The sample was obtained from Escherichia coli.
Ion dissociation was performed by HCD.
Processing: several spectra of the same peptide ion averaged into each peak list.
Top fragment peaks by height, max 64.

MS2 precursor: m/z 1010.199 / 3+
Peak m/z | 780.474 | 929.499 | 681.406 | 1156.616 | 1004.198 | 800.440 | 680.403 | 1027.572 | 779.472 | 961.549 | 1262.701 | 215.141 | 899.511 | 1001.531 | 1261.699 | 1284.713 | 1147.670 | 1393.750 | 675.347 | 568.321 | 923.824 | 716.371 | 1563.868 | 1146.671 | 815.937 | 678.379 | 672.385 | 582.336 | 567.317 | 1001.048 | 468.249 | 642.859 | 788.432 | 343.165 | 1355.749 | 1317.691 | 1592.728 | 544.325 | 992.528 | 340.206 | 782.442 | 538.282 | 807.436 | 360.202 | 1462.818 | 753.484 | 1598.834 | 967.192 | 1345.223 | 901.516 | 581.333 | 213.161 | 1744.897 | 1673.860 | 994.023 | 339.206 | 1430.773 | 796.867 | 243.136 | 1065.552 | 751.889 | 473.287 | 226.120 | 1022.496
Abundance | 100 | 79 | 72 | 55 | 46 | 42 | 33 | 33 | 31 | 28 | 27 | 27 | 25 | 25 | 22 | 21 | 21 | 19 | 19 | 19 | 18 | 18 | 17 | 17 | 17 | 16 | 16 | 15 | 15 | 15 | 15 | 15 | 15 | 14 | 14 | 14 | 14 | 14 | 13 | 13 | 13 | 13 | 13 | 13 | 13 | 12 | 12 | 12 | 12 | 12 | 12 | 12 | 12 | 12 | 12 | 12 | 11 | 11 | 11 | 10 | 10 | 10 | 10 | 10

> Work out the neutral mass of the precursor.
3027.575 Da [(m/z − 1.00728) × 3].

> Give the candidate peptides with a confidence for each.
ELPPEERPAAGAVINEAKEQVQQALNAR
Probability: 0.99

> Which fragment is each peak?
- a2, 215.141
- b2, 243.136
- y3, 360.202
- y4, 473.287
- y5, 544.325
- y11^2, 642.859
- y6, 672.385
- y12^2, 678.379
- y7, 800.440
- y8, 899.511
- y26^3, 929.499
- y27^3, 967.192
- b19^2, 1001.531
- parent-18^3, 1004.198
- y9, 1027.572
- b20^2, 1065.552
- y10, 1156.616
- y11, 1284.713
- b13, 1317.691
- y25^2, 1345.223
- y12, 1355.749
- y26^2, 1393.750
- b14, 1430.773
- y14, 1598.834
- b16, 1673.860
- b17, 1744.897